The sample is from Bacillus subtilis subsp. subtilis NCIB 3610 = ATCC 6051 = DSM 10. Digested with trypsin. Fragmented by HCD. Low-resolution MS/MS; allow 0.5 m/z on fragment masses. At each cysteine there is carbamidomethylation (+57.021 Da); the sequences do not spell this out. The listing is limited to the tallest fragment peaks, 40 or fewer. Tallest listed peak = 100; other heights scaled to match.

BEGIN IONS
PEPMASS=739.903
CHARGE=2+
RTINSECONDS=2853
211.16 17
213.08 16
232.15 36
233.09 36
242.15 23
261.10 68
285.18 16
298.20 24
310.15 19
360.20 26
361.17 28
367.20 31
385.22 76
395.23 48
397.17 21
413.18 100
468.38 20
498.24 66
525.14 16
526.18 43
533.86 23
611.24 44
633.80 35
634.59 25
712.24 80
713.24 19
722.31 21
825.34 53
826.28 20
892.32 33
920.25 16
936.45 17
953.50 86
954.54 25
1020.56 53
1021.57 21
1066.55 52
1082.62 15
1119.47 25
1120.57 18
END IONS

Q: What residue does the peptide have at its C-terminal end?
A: R, that is, arginine.

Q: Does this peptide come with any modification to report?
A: Yes. Modification entry: cyclisation to pyroglutamate on the N-terminus.

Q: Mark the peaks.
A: y2 +GR 232.15, y3 +E 361.17, y4 +H 498.24, y5 +I 611.24, y6 +T 712.24, y7 +L 825.34, y8 +Q 953.50, y9 +I 1066.55, y9++ 533.86, y11++ +SI 633.80, b2 +[Gln->pyro-Glu]-QT 213.08, b4 +SI 413.18, b5 +I 526.18, y8-NH3 936.45, y8-H2O++ 468.38, b4-H2O 395.23, a4 385.22, y6 isotope 713.24, y7 isotope 826.28, y8 isotope 954.54

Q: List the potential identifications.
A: [Gln->pyro-Glu]-QTSIIQLTIHEGR (prob. 99%)

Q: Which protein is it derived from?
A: Ribosomal large subunit pseudouridine synthase B (rluB, P35159), residues 174 to 186.

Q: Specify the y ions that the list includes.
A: y2, y3, y4, y5, y6, y7, y8, y9 and y11.

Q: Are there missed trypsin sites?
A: Missed sites: 0.

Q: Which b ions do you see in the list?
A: b2, b4 and b5.